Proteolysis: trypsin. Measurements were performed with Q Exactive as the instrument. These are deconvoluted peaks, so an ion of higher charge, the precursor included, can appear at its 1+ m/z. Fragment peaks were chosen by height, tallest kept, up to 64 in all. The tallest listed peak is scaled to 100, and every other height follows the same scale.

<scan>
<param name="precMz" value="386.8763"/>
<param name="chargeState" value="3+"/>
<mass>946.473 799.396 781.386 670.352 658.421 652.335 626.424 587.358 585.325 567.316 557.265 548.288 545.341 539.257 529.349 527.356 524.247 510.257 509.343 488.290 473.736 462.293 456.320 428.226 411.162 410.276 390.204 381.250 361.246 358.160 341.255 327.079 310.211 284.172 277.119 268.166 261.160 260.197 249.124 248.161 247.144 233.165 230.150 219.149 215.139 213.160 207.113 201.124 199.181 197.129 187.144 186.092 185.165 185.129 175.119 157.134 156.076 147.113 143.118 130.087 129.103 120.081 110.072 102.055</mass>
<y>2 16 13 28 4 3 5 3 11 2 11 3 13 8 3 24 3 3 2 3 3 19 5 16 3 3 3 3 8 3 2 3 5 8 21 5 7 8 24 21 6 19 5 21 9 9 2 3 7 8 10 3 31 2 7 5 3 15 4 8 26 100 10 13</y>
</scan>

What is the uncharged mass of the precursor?
M = (m/z − 1.00728) × 3 = 1157.607 Da.

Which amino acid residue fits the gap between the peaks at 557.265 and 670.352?
It works out to 113.087, which fits leucine or isoleucine (L/I) (residue mass 113.084).

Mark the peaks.
y1 +K at 147.113; y2 +H at 284.172; y4 +GS at 428.226; y5 +E at 557.265; y6 +L at 670.352; y7 +E at 799.396; y8(2+) +F at 473.736; b2 +VL at 213.160; y1-H2O at 129.103; y1-NH3 at 130.087; y5-H2O at 539.257; y7-H2O at 781.386; a2 at 185.165; int(LF-CO) at 233.165; int(FE-CO) at 249.124; int(LF) at 261.160; int(FE) at 277.119; int(LFE) at 390.204; int(EGSH) at 411.162; immonium E at 102.055; immonium H at 110.072; immonium F at 120.081

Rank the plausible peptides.
VLFELEGSHK (very high)

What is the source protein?
40S ribosomal protein S7 (Tb09.160.2490, Q38FE4), residues 28 to 37; it is shared, with other genes numbering 1.

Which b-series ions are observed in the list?
b2.

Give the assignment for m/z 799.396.
m/z 799.396 corresponds to y7, i.e. the last 7 residues (ELEGSHK), charge 1+.